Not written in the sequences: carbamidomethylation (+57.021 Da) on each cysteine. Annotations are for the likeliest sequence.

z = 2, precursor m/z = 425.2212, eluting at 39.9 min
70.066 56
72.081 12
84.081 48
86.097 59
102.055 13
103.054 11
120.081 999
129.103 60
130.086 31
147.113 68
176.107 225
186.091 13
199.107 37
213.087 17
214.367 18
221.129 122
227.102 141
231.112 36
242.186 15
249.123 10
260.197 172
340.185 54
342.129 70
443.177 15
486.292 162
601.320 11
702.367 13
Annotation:
  120.081 F immonium
  260.197 y2+
  486.292 y4+
  227.102 int PE
  221.129 a2+
  342.129 int DPE
  147.113 y1+
  129.103 y1-H2O+
  86.097 L/I immonium
  70.066 P immonium
  340.185 int PEI
  84.081 K-NH3 immonium
  199.107 int PE-CO
  231.112 b2-H2O+
  130.086 y1-NH3+
  213.087 int DP
  242.186 y2-H2O+
  443.177 int TDPE
  702.367 y6+
  102.055 E immonium
  601.320 y5+
  249.123 b2+
Top candidate: FTDPEIK - 99%
Formula: C39H60N8O13 | Bond coverage: 5 of 6 | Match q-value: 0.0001 | Source protein: Sugar ABC transporter substrate-binding protein (DC432_01075, A0A2T7WZ50) | Protein positions: 235-241 | Observed mass: 848.428 Da | Residues the ladder does not order: P4-E5

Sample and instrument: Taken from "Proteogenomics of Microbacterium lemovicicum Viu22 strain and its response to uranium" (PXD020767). The origin of the sample is Microbacterium sp. LEw-1055. Protease for the digest: trypsin. The experiment used Q Exactive HF as its mass spectrometer.